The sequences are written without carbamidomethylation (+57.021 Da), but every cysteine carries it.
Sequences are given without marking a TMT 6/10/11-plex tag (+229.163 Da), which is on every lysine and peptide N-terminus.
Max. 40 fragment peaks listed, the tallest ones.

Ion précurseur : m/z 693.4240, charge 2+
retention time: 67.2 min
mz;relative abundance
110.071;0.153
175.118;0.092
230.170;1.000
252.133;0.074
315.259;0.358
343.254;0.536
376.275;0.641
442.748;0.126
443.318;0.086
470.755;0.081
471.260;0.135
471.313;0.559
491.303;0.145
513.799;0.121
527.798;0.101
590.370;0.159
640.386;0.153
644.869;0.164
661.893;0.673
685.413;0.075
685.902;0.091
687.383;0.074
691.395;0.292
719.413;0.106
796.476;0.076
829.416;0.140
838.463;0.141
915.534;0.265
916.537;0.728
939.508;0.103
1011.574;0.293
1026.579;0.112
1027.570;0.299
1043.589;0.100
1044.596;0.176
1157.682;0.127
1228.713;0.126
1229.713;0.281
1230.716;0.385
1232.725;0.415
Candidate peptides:
#1 IQPVEVDK: 99%
Modifications: only the fixed ones
Monoisotopic mass: 1384.8332 Da
Error: +0.2 ppm
Intensity explained: 41%
Protein: Glycine cleavage system P protein (GLDC, A0ABI7X759)
Precursor neutral mass: 1384.833 Da
Residues the ladder does not order: P3-V4
Fragment annotation: 230.170: whole tag, 315.259: a(1), 343.254: b(1), 376.275: y(1), 443.318: a(2), 471.313: b(2), 491.303: y(2), 590.370: y(3), 719.413: y(4), 796.476: b(5), 915.534: y(6), 1043.589: y(7)

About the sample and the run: The sample is from Felis catus. Conditions of this sample: material: kidney cortex. Peptides were produced with trypsin as the protease. The instrument used was Orbitrap Fusion Lumos.